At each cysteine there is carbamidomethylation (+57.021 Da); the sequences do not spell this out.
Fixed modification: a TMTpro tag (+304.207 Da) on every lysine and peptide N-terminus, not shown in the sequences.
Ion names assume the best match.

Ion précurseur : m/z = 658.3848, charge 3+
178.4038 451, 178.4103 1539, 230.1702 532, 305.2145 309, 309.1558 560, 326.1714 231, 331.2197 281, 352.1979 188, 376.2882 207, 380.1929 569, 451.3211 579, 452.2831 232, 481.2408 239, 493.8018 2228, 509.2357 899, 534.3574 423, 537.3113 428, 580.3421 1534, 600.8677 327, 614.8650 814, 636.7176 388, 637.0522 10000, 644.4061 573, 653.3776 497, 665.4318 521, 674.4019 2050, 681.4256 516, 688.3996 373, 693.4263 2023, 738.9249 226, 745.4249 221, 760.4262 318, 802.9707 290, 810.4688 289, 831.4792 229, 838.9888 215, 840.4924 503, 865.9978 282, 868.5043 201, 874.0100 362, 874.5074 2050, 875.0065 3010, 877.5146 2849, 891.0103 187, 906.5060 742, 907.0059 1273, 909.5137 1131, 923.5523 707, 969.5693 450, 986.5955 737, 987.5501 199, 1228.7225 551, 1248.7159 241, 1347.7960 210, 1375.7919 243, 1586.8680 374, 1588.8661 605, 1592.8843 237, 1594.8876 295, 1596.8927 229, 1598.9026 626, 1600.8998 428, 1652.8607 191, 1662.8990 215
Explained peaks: y1 +K at 451.3211, y3 +FM[Oxidation] at 745.4249, y5 +IE at 987.5501, b3++ +SLR at 331.2197, b6 +PLD at 986.5955, b6++ at 493.8018, b8 +IE at 1228.7225, b8++ at 614.8650, b9 +F at 1375.7919, b9++ at 688.3996, y2-CH4SO at 534.3574, y2-H2O at 580.3421, y3-CH4SO at 681.4256, y4-CH4SO at 810.4688, y5-CH4SO at 923.5523, y8-CH4SO at 1248.7159, b3-NH3 at 644.4061, b6-NH3 at 969.5693, a9 at 1347.7960, parent-CH4SO+++ at 637.0522, whole tag at 305.2145
Matches:
1. SLRPLDIEFM[Oxidation]K, probability 50%
2. SLRPLDLEFM[Oxidation]K, probability 10%

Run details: Species sampled: Homo sapiens. Sample details: strain: HCT116; material: cell lysate; extract: soluble fraction after 48-58 °C heat gradient; multiplexed treatments: water control, O-acetyl-ADP-ribose, ADP-ribose, nicotinamide, NAD, AMP (1 mM each). The sample was digested using trypsin. MS/MS on Orbitrap Fusion Lumos, fragmentation by HCD.